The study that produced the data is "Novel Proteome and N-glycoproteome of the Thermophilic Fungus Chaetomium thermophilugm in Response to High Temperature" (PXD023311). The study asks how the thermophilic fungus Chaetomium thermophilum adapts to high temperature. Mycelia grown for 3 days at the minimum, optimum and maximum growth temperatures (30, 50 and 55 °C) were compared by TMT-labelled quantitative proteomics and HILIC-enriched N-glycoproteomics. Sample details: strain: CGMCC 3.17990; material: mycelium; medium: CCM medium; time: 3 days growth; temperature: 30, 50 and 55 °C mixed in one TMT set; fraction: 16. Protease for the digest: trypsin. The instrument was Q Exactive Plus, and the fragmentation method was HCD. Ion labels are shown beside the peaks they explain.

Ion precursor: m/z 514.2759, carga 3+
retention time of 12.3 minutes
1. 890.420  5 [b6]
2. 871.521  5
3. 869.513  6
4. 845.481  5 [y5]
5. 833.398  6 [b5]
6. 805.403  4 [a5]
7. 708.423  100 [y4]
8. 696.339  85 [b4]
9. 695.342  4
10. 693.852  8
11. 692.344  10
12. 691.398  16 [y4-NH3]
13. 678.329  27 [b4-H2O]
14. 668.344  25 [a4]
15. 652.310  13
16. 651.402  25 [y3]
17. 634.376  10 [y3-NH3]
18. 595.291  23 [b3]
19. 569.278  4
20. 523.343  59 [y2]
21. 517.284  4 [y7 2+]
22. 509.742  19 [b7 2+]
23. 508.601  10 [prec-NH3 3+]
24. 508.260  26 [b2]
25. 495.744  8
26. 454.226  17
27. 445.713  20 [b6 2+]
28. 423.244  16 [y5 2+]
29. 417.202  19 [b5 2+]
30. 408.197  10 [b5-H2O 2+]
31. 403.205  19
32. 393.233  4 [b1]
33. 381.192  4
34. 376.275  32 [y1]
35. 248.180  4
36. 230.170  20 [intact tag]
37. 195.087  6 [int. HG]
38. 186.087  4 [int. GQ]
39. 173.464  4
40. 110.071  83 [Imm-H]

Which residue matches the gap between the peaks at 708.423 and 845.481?
The step is 137.058; histidine (H) has residue mass 137.059 and matches it.

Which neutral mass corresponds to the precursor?
The calculation (m/z − 1.00728) × 3 returns 1539.806 Da.

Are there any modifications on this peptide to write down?
Yes, the peptide is modified: a TMT 6/10/11-plex tag on the N-terminus and a TMT 6/10/11-plex tag on K9.

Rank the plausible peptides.
[+229.1629]-YDSTHGQFK[+229.1629]
P(correct): 0.99
Alternatives: -